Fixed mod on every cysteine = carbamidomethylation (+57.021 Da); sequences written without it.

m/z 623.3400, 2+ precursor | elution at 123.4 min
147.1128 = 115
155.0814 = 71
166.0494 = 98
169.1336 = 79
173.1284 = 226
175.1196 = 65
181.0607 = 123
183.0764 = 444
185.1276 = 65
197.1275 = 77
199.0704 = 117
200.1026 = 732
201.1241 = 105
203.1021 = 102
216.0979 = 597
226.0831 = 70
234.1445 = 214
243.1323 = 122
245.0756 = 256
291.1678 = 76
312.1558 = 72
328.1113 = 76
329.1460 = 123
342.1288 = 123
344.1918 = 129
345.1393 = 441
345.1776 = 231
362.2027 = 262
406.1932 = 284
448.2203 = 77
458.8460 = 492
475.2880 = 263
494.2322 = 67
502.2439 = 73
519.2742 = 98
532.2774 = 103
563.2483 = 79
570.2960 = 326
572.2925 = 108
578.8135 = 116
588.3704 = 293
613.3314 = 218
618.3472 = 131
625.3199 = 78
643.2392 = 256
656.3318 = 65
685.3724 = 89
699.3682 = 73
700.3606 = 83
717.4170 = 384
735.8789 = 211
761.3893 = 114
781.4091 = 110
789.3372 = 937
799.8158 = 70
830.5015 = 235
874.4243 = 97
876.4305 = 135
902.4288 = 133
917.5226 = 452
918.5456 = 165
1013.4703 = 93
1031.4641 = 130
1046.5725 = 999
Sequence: AQQ[Deamidated]SLELIQSK [99%]
PTMs: deamidation on Q3
Elemental formula: C53H92N14O20
Calculated monoisotopic mass: 1244.6612 Da
Backbone bonds with an ion: 9 of 10
From protein: Kinectin (KTN1, Q86UP2)
Protein positions: 1286-1296
Observed mass: 1244.665 Da
Order taken from the database: A1-Q2
Fragment annotation: [(147.11, "y1"), (234.14, "y2"), (362.20, "y3"), (475.29, "y4"), (588.37, "y5"), (717.42, "y6"), (830.50, "y7"), (917.52, "y8"), (1046.57, "y9"), (200.10, "b2"), (329.15, "b3"), (344.19, "y3-H2O"), (345.18, "y3-NH3"), (578.81, "y10-H2O^2"), (183.08, "b2-NH3"), (345.14, "internal QQ[Deamidated]S")]

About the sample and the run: In terms of species, the sample is from Homo sapiens. Conditions of this sample: strain: U2OS; material: whole cell lysate; method: SILAC (light vs heavy arginine), Q Exactive Top10 DDA. Protease used: trypsin. Tandem mass spectra were obtained by HCD.